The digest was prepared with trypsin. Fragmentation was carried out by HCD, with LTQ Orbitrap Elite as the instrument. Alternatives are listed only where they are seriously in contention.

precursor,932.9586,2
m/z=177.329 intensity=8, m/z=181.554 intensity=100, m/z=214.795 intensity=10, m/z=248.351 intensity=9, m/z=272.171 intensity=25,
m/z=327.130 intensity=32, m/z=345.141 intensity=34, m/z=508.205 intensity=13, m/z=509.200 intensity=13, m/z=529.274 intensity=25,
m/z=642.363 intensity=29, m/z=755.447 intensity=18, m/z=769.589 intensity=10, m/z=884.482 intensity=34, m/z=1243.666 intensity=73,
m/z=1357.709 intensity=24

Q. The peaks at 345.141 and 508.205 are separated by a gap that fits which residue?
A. Gap: 163.064 | Match: tyrosine (Y) | Residue mass: 163.063

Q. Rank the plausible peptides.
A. (ac)-ASSGYNPYVEIIEQPR (confident, 99%)

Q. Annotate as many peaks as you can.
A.
272.171: y2
327.130: b4-H2O
345.141: b4
508.205: b5
529.274: y4
642.363: y5
755.447: y6
884.482: y7
1243.666: y10
1357.709: y11

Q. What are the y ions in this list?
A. y2, y4, y5, y6, y7, y10 and y11.

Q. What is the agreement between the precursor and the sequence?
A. Compared with the calculated m/z (932.9574), the error amounts to +1.3 ppm.

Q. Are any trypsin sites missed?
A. No.

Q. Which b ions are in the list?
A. b4 and b5.